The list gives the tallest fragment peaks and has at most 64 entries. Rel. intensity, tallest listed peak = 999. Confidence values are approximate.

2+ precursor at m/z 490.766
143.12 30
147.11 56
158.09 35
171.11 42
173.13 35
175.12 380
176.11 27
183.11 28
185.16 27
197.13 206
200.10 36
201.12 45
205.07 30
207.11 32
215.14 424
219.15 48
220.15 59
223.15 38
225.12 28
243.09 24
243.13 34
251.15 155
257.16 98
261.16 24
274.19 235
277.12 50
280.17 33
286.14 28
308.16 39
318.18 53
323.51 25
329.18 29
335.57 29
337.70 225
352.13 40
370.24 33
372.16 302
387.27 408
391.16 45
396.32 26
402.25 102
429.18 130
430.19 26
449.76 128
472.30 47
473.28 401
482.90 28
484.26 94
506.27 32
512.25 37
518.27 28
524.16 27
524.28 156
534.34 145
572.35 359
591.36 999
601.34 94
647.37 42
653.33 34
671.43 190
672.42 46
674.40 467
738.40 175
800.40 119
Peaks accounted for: 158.09 [y(1)-NH3+], 175.12 [y(1)+], 205.07 [int M[Oxidation]G], 215.14 [a(2)+], 225.12 [b(2)-H2O+], 243.13 [b(2)+], 257.16 [y(2)-NH3+], 261.16 [int FL], 274.19 [y(2)+], 318.18 [int GFL], 352.13 [int M[Oxidation]GF], 370.24 [y(3)-NH3+], 372.16 [b(3)-H2O+], 387.27 [y(3)+], 429.18 [b(4)-H2O+], 534.34 [y(4)+], 591.36 [y(5)+], 674.40 [y(6)-CH4SO+], 738.40 [y(6)+]
Sequences that fit:
- EIM[Oxidation]GFLVR [99%]
Chemical formula: C44H73N11O12S
Matched intensity: 54%
Cleavages seen: 6 of 7
Protein: TIGR03545 family protein (B9G79_04545, A0A1Z3N5Z5)
Residues the ladder does not order: E1-I2

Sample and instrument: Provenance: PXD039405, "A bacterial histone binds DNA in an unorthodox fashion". Recorded for this sample: organism: Bdellovibrio bacteriovorus; material: cells; extract: whole cell extract; method: Q Exactive, HCD, 120 min gradient. Protein cleavage by trypsin. Fragmentation was carried out by HCD.